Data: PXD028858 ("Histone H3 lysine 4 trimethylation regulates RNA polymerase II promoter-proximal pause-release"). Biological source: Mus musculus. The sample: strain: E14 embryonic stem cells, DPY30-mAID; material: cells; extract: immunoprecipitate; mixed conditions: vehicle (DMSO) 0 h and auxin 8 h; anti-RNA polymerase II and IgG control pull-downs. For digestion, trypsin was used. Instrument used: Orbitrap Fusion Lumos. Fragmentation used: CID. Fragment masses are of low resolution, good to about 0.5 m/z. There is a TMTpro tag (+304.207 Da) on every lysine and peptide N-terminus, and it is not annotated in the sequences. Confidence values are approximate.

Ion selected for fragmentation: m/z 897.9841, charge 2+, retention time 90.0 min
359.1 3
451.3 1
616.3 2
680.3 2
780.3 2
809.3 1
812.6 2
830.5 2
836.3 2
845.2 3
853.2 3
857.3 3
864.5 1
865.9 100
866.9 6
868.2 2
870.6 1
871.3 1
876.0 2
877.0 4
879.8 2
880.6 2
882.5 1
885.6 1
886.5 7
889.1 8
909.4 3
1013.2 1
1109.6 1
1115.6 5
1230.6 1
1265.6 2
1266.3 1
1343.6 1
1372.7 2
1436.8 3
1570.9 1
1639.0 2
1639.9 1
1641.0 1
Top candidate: M(+15.99)LDNDSILVDAIR
Estimated probability: 90%
Also possible: none
Molecular formula: C70[13C]7H132N18[15N]2O26S; Monoisotopic mass: 1793.9518 Da; Share of listed intensity explained: 16%; Cleavages seen: 3 of 12; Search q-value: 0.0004; Protein: CCR4-NOT transcription complex subunit 3 (Cnot3, Q8K0V4); Location: 189-201; Species: Mus musculus; Residues whose order the peaks leave open: M1-D3, N4-D5, S6-D10, A11-R13
Identified fragments:
y3: 359.1
b3: 680.3
y8: 886.5
prec-H2O^2+: 889.1
b5: 909.4
y10: 1115.6
b10: 1436.8